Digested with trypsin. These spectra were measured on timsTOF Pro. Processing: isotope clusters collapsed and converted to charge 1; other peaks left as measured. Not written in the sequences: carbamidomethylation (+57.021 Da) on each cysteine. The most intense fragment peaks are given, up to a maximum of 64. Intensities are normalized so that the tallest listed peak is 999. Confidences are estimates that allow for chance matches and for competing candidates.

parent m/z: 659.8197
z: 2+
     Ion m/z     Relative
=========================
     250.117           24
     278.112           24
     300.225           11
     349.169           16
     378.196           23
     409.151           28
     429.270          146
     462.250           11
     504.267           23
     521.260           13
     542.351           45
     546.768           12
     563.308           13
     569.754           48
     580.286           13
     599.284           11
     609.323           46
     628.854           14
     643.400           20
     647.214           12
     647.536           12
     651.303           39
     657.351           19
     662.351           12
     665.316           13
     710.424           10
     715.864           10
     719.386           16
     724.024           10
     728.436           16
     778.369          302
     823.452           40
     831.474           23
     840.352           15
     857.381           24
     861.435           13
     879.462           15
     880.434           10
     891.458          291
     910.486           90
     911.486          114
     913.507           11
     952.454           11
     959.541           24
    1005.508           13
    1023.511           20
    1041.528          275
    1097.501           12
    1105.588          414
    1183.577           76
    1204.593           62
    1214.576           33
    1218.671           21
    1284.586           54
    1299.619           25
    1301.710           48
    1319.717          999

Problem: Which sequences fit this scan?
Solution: NYMSK(hib)FLSDK
Match confidence: 0.90

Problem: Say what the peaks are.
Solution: 250.117 [a2+], 278.112 [b2+], 349.169 [y3+], 409.151 [b3+], 462.250 [y4+], 521.260 [y8++], 609.323 [y5+], 651.303 [precursor-NH3++], 823.452 [y6+], 840.352 [b6-NH3+], 857.381 [b6+], 910.486 [y7+], 952.454 [b7-H2O+], 1023.511 [y8-H2O+], 1041.528 [y8+], 1204.593 [y9+]

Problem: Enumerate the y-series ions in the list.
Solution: y3, y4, y5, y6, y7, y8 and y9.

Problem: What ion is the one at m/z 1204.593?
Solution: m/z 1204.593 = y9+; the last 9 residues (YMSKFLSDK), charge 1+.

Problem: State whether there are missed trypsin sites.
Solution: Zero.